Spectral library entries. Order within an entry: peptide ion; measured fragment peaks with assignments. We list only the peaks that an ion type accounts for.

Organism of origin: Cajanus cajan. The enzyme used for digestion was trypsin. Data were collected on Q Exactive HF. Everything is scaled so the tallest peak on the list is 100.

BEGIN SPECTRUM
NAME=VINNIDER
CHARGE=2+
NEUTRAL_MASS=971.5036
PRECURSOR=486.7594
mz, rel_int (%), Annotation
158.093, 3, y(1)-NH3
175.119, 19, y(1)
185.165, 55, a(2)
200.139, 1, internal IN-CO
201.098, 1, internal NN-CO
213.160, 10, b(2)
228.135, 5, internal IN
229.093, 10, internal NN
245.077, 2, internal DE
286.151, 3, y(2)-H2O
287.136, 3, y(2)-NH3
304.162, 66, y(2)
327.203, 2, b(3)
342.178, 4, internal INN
401.178, 1, y(3)-H2O
402.162, 4, y(3)-NH3
419.189, 12, y(3)
424.219, 1, b(4)-NH3
441.245, 1, b(4)
457.204, 1, internal NNID
515.246, 1, y(4)-NH3
532.273, 7, y(4)
629.290, 4, y(5)-NH3
646.316, 19, y(5)
742.349, 2, y(6)-H2O
743.333, 26, y(6)-NH3
760.359, 100, y(6)
856.418, 3, y(7)-NH3
873.443, 15, y(7)
END SPECTRUM
Confidence: secure

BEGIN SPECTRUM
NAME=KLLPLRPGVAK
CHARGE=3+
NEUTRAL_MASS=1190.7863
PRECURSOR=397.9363
mz, rel_int (%), Annotation
130.086, 36, y(1)-NH3
147.113, 27, y(1)
155.081, 4, internal PG
183.149, 9, internal LP-CO
200.139, 5, y(2)-H2O
201.123, 6, y(2)-NH3
211.144, 6, internal LP
218.150, 17, y(2)
224.176, 6, b(2)-H2O
225.160, 16, b(2)-NH3
254.150, 5, internal PGV
325.186, 5, internal PGVA
327.276, 4, a(3)
337.259, 7, b(3)-H2O
338.244, 5, b(3)-NH3
355.270, 4, b(3)
367.245, 18, internal PLR
392.261, 6, parent-NH3³⁺
410.755, 5, y(8)-NH3²⁺
419.269, 86, y(8)²⁺
471.293, 13, y(5)
475.811, 18, y(9)²⁺
480.330, 6, internal LPLR
521.319, 9, internal PLRPG
620.388, 28, internal PLRPGV
627.395, 8, y(6)
740.479, 22, y(7)
818.561, 7, b(7)
820.506, 6, y(8)-NH3
837.531, 100, y(8)
END SPECTRUM
Confidence: secure

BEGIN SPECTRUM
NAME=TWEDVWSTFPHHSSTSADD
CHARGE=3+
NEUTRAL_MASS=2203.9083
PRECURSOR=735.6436
mz, rel_int (%), Annotation
134.045, 19, y(1)
159.076, 10, internal SA
159.092, 69, imm(W)
187.072, 9, internal AD
227.067, 9, internal ED-H2O
231.062, 9, y(2)-H2O
235.119, 12, internal PH
245.077, 27, internal ED
249.072, 31, y(2)
260.139, 100, a(2)
270.124, 5, b(2)-H2O
274.103, 5, internal SAD
275.125, 7, internal HH
286.155, 7, internal VW
288.134, 54, b(2)
326.135, 5, internal EDV-H2O
344.145, 17, internal EDV
372.178, 7, internal PHH
417.178, 6, b(3)
431.154, 6, internal WED
459.209, 6, internal PHHS
530.225, 6, internal WEDV
532.203, 11, b(4)
613.261, 6, b(5)-H2O
801.301, 6, y(8)-H2O
819.309, 16, y(8)
956.367, 10, y(9)
1035.410, 9, y(10)-H2O
1053.422, 33, y(10)
1200.485, 9, y(11)
1301.539, 7, y(12)
1388.572, 16, y(13)
1574.650, 6, y(14)
END SPECTRUM
Confidence: secure

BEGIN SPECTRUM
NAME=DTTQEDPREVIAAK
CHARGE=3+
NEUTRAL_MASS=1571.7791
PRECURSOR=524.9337
mz, rel_int (%), Annotation
130.086, 34, y(1)-NH3
147.113, 37, y(1)
189.087, 28, a(2)
199.072, 11, b(2)-H2O
200.140, 7, y(2)-H2O
212.103, 7, internal TQ-H2O
217.082, 11, b(2)
218.150, 21, y(2)
230.114, 15, internal TQ
254.161, 3, internal PR
258.109, 3, internal QE
289.187, 14, y(3)
300.119, 7, b(3)-H2O
355.125, 7, internal QED-H2O
373.134, 5, internal QED
383.205, 5, internal PRE
402.272, 3, y(4)
433.761, 4, y(8)-NH3²⁺
442.272, 100, y(8)²⁺
474.184, 4, internal TQED
482.272, 13, internal PREV
595.357, 19, internal PREVI
619.826, 4, y(11)-NH3²⁺
628.337, 4, y(11)²⁺
630.384, 3, y(6)
666.394, 37, internal PREVIA
678.860, 12, y(12)²⁺
883.536, 18, y(8)
END SPECTRUM
Confidence: secure

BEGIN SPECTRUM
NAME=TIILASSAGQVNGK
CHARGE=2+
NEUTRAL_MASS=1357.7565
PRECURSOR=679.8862
mz, rel_int (%), Annotation
130.087, 5, y(1)-NH3
147.113, 13, y(1)
159.077, 6, internal AS
186.087, 4, internal GQ
187.144, 100, a(2)
197.129, 5, b(2)-H2O
199.181, 19, internal II-CO
204.134, 16, y(2)
215.139, 89, b(2)
227.175, 17, internal II
257.124, 3, internal AGQ
272.160, 9, internal LAS
301.151, 4, y(3)-NH3
310.212, 5, b(3)-H2O
318.177, 29, y(3)
328.223, 39, b(3)
400.218, 5, y(4)-NH3
417.246, 19, y(4)
528.277, 6, y(5)-NH3
602.325, 25, y(6)
673.362, 14, y(7)
760.395, 18, y(8)
847.426, 52, y(9)
900.454, 4, y(10)-H2O
901.437, 6, y(10)-NH3
918.464, 62, y(10)
1014.520, 5, y(11)-NH3
1031.547, 34, y(11)
1144.628, 13, y(12)
END SPECTRUM
Confidence: secure